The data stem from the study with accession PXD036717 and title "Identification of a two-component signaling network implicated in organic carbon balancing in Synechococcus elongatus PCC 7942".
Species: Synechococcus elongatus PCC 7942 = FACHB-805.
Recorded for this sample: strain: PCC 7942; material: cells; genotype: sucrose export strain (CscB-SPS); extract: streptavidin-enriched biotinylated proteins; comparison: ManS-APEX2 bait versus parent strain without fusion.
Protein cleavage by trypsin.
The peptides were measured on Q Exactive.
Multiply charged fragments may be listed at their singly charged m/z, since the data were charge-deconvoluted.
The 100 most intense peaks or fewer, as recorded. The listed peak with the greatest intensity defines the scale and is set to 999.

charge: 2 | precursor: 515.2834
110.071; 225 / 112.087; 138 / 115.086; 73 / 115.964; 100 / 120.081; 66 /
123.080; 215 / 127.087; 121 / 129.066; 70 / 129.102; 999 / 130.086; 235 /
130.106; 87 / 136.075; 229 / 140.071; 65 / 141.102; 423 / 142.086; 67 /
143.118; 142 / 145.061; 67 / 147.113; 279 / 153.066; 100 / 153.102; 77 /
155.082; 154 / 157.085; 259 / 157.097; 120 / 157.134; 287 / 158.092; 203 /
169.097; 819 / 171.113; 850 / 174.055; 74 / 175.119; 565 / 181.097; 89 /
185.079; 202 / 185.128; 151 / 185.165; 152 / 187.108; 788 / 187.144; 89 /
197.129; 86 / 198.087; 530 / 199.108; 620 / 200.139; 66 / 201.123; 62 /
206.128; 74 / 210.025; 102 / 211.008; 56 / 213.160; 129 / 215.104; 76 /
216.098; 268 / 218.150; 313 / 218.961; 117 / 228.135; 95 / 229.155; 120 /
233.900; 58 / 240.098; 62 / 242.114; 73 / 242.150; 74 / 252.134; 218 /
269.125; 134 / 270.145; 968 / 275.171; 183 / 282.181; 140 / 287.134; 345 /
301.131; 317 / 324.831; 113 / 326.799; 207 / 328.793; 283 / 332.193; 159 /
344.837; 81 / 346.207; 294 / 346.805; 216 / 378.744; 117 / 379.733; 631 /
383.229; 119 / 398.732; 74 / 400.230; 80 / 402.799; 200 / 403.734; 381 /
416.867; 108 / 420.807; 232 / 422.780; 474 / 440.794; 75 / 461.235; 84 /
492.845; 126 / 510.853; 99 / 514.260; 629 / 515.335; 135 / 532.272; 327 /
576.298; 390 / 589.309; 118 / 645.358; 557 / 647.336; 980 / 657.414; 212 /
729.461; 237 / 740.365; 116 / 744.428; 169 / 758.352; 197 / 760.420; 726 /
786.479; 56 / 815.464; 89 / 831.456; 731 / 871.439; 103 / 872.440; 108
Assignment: TPAIATEAGAK
Confidence in the match: 99%
Other contenders: none found
Modified residues: none
Bond coverage: 8 of 10
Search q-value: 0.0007
Order taken from the database: T1-P2, T6-E7
Fragment annotation:
129.10 y1-H2O
130.09 y1-NH3
130.11 y1-H2O isotope
147.11 y1
171.11 a2
181.10 b2-H2O
199.11 b2
200.14 y2-H2O
201.12 y2-NH3
218.15 y2
242.15 a3
252.13 b3-H2O
270.15 b3
275.17 y3
282.18 int PAI
346.21 y4
383.23 b4
576.30 y6
647.34 y7
760.42 y8
831.46 y9